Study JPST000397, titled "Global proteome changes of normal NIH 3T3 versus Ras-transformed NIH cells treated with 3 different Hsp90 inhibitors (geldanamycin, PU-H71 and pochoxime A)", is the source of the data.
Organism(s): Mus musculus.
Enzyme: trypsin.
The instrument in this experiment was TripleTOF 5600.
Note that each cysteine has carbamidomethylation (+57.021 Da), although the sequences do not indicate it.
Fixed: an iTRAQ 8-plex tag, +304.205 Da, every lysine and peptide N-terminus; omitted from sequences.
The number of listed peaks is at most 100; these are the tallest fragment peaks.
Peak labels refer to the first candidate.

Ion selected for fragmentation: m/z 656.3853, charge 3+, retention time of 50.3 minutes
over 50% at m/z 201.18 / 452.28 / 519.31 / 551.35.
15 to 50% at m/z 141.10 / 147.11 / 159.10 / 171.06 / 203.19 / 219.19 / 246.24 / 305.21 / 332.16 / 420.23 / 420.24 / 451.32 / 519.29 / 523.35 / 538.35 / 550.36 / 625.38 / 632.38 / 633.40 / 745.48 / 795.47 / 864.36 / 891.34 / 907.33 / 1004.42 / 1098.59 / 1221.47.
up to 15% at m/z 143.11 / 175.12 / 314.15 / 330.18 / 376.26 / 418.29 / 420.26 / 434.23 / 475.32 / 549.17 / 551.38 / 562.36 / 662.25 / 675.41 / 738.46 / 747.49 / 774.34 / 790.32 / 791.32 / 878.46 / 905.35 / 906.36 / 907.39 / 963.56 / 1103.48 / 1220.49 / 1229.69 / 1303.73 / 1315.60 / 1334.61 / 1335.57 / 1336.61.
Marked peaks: 305.21 [tag ion]; 332.16 [internal-PFS]; 451.32 [y1]; 452.28 [b1]; 523.35 [a2]; 538.35 [y2]; 551.35 [b2]; 625.38 [y3]; 738.46 [y4]; 795.47 [b4]; 1098.59 [b7-H2O]; 1229.69 [b8]
Leading candidate: FVPFSFSLLSSK (99%)
Modified residues: only the fixed ones | Elemental formula: C81[13C]14H147N19[15N]2O23 | Precursor error: -2.5 ppm | Explained intensity: 30% | Backbone bonds with an ion: 7 of 11 | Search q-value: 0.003 | Organism: Mus musculus